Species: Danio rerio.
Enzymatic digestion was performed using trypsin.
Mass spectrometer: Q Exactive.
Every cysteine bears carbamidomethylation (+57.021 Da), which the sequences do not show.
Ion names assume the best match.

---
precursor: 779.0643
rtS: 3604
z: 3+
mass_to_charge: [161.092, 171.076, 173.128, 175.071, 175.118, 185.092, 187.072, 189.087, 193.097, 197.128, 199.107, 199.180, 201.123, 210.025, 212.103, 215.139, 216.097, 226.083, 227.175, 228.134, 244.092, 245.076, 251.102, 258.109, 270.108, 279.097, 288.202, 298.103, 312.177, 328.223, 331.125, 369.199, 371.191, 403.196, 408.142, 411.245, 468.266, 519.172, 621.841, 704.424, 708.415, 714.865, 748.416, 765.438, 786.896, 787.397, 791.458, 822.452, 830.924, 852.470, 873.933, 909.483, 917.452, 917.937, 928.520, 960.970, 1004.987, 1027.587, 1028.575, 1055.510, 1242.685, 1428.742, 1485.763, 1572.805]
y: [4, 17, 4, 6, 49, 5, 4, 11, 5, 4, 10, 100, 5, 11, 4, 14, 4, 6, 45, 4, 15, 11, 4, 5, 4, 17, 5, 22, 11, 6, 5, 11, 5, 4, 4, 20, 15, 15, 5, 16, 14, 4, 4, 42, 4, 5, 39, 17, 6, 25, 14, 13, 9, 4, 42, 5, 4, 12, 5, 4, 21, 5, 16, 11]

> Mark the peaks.
175.118: y1 | 288.202: y2 | 704.424: y6 | 791.458: y7 | 928.520: y8 | 1027.587: y9 | 1242.685: y12 | 621.841: y12(2+) | 1428.742: y14 | 1485.763: y15 | 1572.805: y16 | 786.896: y16(2+) | 873.933: y18(2+) | 917.452: y19(2+) | 960.970: y20(2+) | 227.175: b2 | 328.223: b3 | 199.180: a2 | 161.092: TS-CO internal | 171.076: TS-H2O internal | 173.128: TV-CO internal | 175.071: SS internal | 187.072: GE internal | 189.087: TS internal | 197.128: IT-H2O internal | 201.123: TV internal | 215.139: IT internal | 216.097: GGT internal | 226.083: GGE-H2O internal | 244.092: GGE internal | 331.125: SGGE internal | 787.397: y16(2+) isotope

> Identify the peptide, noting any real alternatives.
- IITSSSSSSGGEGGTVHSTTTIIR | 99%

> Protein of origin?
Collagen alpha-1(V) chain isoform X2 (col5a1, A0AC58ICA1), residues 419 to 442.

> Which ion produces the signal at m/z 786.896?
m/z 786.896: y16(2+), the last 16 residues (SGGEGGTVHSTTTIIR), charge 2+.

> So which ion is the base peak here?
mz=199.180; ion=a2; description=the first 2 residues (II), charge 1+, minus CO

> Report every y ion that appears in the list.
y1, y2, y6, y7, y8, y9, y12, y14, y15, y16, y18, y19 and y20.